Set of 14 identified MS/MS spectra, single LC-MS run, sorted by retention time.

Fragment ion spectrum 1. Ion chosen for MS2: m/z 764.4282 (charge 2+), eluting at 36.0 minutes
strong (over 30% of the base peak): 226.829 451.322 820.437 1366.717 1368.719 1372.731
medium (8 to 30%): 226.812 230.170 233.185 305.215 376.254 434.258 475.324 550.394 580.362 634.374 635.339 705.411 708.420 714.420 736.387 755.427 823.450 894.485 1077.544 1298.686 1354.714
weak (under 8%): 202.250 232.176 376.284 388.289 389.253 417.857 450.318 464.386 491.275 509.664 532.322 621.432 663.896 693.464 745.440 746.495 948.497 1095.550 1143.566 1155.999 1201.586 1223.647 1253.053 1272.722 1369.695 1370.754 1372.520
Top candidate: [TMTpro]-DVSVDGAEK[TMTpro], 90%
Explained peaks: 451.322 = y1; 820.437 = b5; 708.420 = y4; 755.427 = precursor-H2O++; 305.215 = cleaved tag; 705.411 = b4; 823.450 = y5; 634.374 = y3-NH3; 1077.544 = b8; 580.362 = y2; 948.497 = b7

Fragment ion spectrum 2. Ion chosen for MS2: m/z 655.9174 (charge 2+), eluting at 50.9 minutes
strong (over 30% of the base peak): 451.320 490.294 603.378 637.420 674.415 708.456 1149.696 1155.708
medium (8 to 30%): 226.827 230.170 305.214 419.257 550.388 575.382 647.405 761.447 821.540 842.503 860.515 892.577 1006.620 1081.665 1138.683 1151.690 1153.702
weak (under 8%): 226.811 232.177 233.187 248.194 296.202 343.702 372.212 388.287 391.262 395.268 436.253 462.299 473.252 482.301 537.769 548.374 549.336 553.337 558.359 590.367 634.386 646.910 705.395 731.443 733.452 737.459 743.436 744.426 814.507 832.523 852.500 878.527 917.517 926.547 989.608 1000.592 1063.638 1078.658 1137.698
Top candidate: [TMTpro]-NAIASVK[TMTpro], 99%
Explained peaks: 451.320 = y1; 603.378 = b3; 708.456 = y4; 490.294 = b2; 674.415 = b4; 637.420 = y3; 419.257 = b1; 761.447 = b5; 550.388 = y2; 860.515 = b6; 892.577 = y6; 821.540 = y5; 842.503 = b6-H2O; 647.405 = precursor-NH3++; 305.214 = cleaved tag; 575.382 = a3; 743.436 = b5-H2O; 462.299 = a2; 832.523 = a6; 646.910 = precursor-H2O++; 391.262 = a1; 733.452 = a5; 744.426 = b5-NH3

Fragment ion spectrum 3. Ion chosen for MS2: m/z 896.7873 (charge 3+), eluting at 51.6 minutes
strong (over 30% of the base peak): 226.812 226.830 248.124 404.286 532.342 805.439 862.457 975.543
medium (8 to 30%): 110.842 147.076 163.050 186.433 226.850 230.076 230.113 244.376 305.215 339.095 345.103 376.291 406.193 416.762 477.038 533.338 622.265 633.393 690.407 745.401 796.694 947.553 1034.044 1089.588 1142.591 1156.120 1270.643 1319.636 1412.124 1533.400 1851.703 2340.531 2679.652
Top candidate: [TMTpro]-VQTGDGINNDVDTK[TMTpro]TDGTTQ via the M+1 peak, 90%
Explained peaks: 248.124 = y2; 862.457 = b6; 404.286 = b1; 532.342 = b2; 805.439 = b5; 975.543 = b7; 147.076 = y1; 1270.643 = y9; 633.393 = b3; 947.553 = a7; 230.113 = y2-H2O; 305.215 = cleaved tag; 622.265 = y6; 1089.588 = b8; 230.076 = int(ND); 690.407 = b4; 376.291 = a1; 406.193 = y4

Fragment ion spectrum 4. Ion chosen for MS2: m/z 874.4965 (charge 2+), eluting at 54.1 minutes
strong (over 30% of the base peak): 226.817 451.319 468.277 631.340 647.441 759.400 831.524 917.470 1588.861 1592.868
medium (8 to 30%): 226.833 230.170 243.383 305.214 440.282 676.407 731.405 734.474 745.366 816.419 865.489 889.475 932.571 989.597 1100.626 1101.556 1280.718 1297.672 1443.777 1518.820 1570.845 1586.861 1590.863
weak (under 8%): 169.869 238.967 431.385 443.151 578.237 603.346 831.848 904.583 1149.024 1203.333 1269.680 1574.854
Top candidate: [TMTpro]-YYQGTPSPVK[TMTpro], 99%
Explained peaks: 831.524 = y5; 647.441 = y3; 917.470 = b5; 451.319 = y1; 468.277 = b1; 759.400 = b3; 631.340 = b2; 989.597 = y7; 816.419 = b4; 440.282 = a1; 889.475 = a5; 1101.556 = b7; 305.214 = cleaved tag; 1280.718 = y9; 865.489 = precursor-H2O++; 734.474 = y4; 1297.672 = b9; 731.405 = a3; 1100.626 = y8-NH3; 932.571 = y6; 1269.680 = a9; 603.346 = a2

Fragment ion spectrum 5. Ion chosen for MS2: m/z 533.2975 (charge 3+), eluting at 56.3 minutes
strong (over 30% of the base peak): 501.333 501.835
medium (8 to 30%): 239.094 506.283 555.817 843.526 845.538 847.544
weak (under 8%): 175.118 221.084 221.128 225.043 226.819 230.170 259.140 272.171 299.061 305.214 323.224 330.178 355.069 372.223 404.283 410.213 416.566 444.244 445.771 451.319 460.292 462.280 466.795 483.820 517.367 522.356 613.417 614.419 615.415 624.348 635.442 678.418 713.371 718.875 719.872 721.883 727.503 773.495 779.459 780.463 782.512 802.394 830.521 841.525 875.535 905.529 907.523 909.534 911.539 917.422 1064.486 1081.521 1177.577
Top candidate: [TMTpro]-VIFDNNYRPR, 90%
Explained peaks: 410.213 = y6++; 175.118 = y1; 404.283 = b1; 517.367 = b2; 272.171 = y2; 305.214 = cleaved tag; 1064.486 = y8-NH3; 1177.577 = y9-NH3; 802.394 = y6-NH3; 779.459 = b4; 1081.521 = y8; 917.422 = y7-NH3

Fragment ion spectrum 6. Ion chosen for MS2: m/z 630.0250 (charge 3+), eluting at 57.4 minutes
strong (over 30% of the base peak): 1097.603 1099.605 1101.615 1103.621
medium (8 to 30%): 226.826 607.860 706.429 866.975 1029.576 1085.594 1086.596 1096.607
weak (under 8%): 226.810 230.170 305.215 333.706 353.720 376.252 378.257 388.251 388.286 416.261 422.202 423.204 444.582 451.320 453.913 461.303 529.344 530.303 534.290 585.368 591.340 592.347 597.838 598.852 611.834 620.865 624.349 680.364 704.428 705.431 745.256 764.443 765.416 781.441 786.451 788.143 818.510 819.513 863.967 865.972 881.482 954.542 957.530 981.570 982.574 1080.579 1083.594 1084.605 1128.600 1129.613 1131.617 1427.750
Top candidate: [TMTpro]-RGWVQQYHIGALR, 90%
Explained peaks: 305.215 = cleaved tag; 680.364 = b8++; 611.834 = b7++; 624.349 = precursor-NH3+++; 529.344 = y5; 416.261 = y4; 530.303 = b6++; 1427.750 = y12; 786.451 = b4-NH3; 333.706 = y6++; 765.416 = b10++; 957.530 = y8

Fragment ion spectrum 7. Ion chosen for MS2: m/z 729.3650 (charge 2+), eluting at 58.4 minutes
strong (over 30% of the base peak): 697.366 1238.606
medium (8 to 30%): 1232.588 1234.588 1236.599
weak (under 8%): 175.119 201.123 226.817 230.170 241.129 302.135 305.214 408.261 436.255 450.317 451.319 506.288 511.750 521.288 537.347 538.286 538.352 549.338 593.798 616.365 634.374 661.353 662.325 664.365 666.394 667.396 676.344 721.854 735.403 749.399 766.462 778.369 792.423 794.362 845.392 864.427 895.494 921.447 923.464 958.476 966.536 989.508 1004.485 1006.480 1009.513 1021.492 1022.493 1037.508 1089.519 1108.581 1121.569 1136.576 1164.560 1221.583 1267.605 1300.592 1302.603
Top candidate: [TMTpro]-MLDAGMNVM[Oxidation]R, 90%
Explained peaks: 697.366 = precursor-CH4SO++; 664.365 = b3; 792.423 = b5; 1037.508 = b7; 436.255 = b1; 175.119 = y1; 958.476 = y9-CH4SO; 1108.581 = a8; 923.464 = b6; 305.214 = cleaved tag; 845.392 = y8-CH4SO; 794.362 = y7; 735.403 = b4; 1136.576 = b8; 549.338 = b2; 408.261 = a1; 1009.513 = a7

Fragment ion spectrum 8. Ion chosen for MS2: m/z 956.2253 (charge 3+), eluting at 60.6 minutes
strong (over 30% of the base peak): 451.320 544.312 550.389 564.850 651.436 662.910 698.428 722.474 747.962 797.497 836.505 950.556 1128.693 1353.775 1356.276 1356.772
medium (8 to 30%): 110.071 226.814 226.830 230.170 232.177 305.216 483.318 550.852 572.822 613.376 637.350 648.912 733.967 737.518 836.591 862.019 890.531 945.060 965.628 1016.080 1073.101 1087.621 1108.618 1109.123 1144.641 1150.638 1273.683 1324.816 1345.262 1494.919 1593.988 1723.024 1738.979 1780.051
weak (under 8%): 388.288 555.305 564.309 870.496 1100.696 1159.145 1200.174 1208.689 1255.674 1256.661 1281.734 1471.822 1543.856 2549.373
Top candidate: [TMTpro]-K[TMTpro]VEYPVAVVEGHNNATVK[TMTpro], 99%
Explained peaks: 698.428 = b7++; 950.556 = y6; 747.962 = b8++; 451.320 = y1; 662.910 = b6++; 564.850 = b4++; 651.436 = y3; 1128.693 = b4; 722.474 = y4; 550.389 = y2; 797.497 = b9++; 544.312 = y7++; 737.518 = b1; 862.019 = b10++; 1144.641 = y8; 483.318 = b3++; 965.628 = b3; 1273.683 = y9; 1494.919 = b8; 1016.080 = b13++; 1073.101 = b14++; 613.376 = b5++; 1109.123 = b15++ 13C; 890.531 = b11++; 1324.816 = b6; 572.822 = y8++; 1150.638 = b16-NH3++; 1087.621 = y7; 1723.024 = b10; 1593.988 = b9; 1780.051 = b11; 637.350 = y9++; 110.071 = Imm-H; 1738.979 = y14; 836.591 = b2; 305.216 = cleaved tag; 1108.618 = b15++; 1200.174 = b17-NH3++; 1208.689 = b17++; 1256.661 = y9-NH3; 1100.696 = a4; 1159.145 = b16++; 564.309 = y8-NH3++; 1471.822 = y11; 1255.674 = y9-H2O

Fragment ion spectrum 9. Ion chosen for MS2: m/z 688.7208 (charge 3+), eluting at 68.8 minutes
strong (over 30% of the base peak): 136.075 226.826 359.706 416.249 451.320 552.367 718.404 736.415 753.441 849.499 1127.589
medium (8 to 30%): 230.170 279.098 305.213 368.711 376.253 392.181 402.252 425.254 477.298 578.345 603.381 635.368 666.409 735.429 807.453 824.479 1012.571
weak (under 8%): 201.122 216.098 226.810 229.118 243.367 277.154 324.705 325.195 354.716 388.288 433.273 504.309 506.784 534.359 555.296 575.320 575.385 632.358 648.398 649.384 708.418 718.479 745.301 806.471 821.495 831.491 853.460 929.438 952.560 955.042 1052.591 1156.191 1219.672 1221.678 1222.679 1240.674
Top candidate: [TMTpro]-ATTGTLYDLASNTK[TMTpro], 99%
Explained peaks: 736.415 = b5; 451.320 = y1; 849.499 = b6; 1127.589 = b8; 753.441 = y4; 718.404 = b5-H2O; 552.367 = y2; 136.075 = Imm-Y; 824.479 = y5; 392.181 = int(LYD); 635.368 = b4; 368.711 = y4-NH3++; 666.409 = y3; 807.453 = y5-NH3; 578.345 = b3; 477.298 = b2; 305.213 = cleaved tag; 279.098 = int(YD); 735.429 = y4-H2O; 376.253 = b1; 1012.571 = b7; 649.384 = y3-NH3; 831.491 = b6-H2O; 324.705 = y3-H2O++; 806.471 = y5-H2O; 708.418 = a5; 648.398 = y3-H2O; 1240.674 = b9; 534.359 = y2-H2O; 325.195 = y3-NH3++; 229.118 = int(DL); 277.154 = int(LY); 1052.591 = y7; 216.098 = int(NT); 201.122 = int(DL-CO)

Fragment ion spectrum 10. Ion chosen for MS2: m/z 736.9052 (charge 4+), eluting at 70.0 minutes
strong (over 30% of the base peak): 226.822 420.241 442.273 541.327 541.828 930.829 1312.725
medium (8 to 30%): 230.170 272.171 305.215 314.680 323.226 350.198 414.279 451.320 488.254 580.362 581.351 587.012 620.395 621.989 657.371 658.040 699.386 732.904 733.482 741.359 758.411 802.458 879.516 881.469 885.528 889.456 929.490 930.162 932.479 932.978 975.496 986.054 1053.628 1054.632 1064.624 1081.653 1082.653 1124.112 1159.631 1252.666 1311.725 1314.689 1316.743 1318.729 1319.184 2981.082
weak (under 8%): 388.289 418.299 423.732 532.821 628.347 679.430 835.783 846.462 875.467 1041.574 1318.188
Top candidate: [TMTpro]-HWAFEPDK[TMTpro]EDPVSSLGIRPR, 90%
Explained peaks: 541.828 = y10++ 13C; 541.327 = y10++; 442.273 = b1; 350.198 = b3++; 932.978 = b10++ 13C; 1082.653 = y10 13C; 1081.653 = y10; 889.456 = int(PDK[TMTpro]ED); 932.479 = b10++; 305.215 = cleaved tag; 975.496 = b5; 699.386 = b3; 1064.624 = y10-NH3; 488.254 = b5++; 657.371 = y15+++; 414.279 = a1; 314.680 = b2++; 581.351 = y5-NH3; 885.528 = y8; 272.171 = y2; 879.516 = y13++; 621.989 = b10+++; 846.462 = b4; 423.732 = b4++; 628.347 = b2

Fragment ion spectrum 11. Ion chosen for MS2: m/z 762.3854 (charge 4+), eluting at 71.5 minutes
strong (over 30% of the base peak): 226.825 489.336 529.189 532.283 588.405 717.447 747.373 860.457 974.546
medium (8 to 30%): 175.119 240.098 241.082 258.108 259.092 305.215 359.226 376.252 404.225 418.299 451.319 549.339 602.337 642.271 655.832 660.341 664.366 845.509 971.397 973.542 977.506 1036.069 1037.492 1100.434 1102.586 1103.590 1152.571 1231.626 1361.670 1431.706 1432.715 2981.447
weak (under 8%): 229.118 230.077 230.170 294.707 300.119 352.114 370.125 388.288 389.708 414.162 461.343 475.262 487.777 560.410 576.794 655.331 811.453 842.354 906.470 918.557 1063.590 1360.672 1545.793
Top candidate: [TMTpro]-ALVEQEPSDNDLAEEELLSQGATQR, 99%
Explained peaks: 588.405 = b3; 747.373 = y7; 489.336 = b2; 974.546 = b6; 717.447 = b4; 532.283 = y5; 529.189 = int(PSDND); 860.457 = y8; 376.252 = b1; 660.341 = y6; 845.509 = b5; 240.098 = int(EQ-H2O); 404.225 = y3; 258.108 = int(EQ); 973.542 = y9; 241.082 = int(EE-H2O); 1361.670 = y12 13C; 1432.715 = y13 13C; 175.119 = y1; 1431.706 = y13; 259.092 = int(EE); 1103.590 = y10 13C; 1102.586 = y10; 305.215 = cleaved tag; 642.271 = int(PSDNDL); 1231.626 = y11; 475.262 = y4; 300.119 = int(PSD); 1360.672 = y12; 560.410 = a3; 414.162 = int(PSDN); 461.343 = a2; 230.077 = int(DN); 229.118 = int(VE)

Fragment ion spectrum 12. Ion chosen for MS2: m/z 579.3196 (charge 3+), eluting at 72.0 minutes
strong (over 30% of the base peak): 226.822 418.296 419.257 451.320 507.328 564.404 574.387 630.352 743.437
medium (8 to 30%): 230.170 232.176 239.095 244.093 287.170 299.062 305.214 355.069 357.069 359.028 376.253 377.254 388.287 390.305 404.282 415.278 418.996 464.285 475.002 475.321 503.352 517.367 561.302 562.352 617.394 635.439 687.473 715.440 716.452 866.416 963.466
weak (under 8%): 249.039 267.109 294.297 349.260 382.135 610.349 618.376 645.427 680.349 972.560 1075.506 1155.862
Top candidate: [TMTpro]-IVQQPGETWFAR, 90%
Explained peaks: 418.296 = b1; 305.214 = cleaved tag; 517.367 = b2; 963.466 = y8; 390.305 = a1; 866.416 = y7; 645.427 = b3; 680.349 = y5

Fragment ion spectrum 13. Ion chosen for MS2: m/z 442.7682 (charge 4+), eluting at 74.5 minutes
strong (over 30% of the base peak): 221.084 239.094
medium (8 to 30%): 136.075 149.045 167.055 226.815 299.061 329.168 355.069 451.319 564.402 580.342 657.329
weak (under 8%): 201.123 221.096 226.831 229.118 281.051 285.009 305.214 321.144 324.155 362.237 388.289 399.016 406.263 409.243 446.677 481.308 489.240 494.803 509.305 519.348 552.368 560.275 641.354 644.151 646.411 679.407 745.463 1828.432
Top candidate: [TMTpro]-GFAVTPPELTK[TMTpro], 90%
Explained peaks: 451.319 = y1; 580.342 = b3; 509.305 = b2; 494.803 = y6++; 552.368 = y2; 362.237 = b1; 305.214 = cleaved tag; 481.308 = a2; 679.407 = b4

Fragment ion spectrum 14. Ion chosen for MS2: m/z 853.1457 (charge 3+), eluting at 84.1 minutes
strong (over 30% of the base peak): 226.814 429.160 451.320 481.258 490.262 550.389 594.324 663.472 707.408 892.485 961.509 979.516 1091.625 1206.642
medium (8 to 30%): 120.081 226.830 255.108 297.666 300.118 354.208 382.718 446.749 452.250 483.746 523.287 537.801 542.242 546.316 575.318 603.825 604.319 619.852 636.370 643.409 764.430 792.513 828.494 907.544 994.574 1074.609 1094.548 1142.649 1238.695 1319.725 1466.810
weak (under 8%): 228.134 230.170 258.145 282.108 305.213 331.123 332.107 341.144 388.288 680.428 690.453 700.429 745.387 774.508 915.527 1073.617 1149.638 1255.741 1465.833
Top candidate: [TMTpro]-M[Oxidation]AALGQSIGGIFPSDEIVK[TMTpro], 99%
Explained peaks: 1091.625 = y7; 451.320 = y1; 550.389 = y2; 707.408 = b4; 594.324 = b3; 429.160 = int(PSDE); 892.485 = b6; 979.516 = b7; 663.472 = y3; 961.509 = b7-H2O; 1206.642 = b10; 764.430 = b5; 546.316 = y7++; 537.801 = y7-NH3++; 1238.695 = y8; 523.287 = b2; 792.513 = y4; 542.242 = int(PSDEI); 619.852 = y8++; 994.574 = y6; 1319.725 = b11; 300.118 = int(PSD); 1466.810 = b12; 1142.649 = b10-CH4SO; 907.544 = y5; 452.250 = b1; 120.081 = Imm-F; 643.409 = b4-CH4SO; 828.494 = b6-CH4SO; 305.213 = cleaved tag; 915.527 = b7-CH4SO; 258.145 = int(SIG); 1255.741 = b11-CH4SO; 282.108 = int(PSD-H2O); 228.134 = int(IGG); 332.107 = int(SDE); 1073.617 = y7-H2O; 774.508 = y4-H2O; 1465.833 = y11; 700.429 = b5-CH4SO

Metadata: The protease used was trypsin. Measured on Orbitrap Fusion Lumos.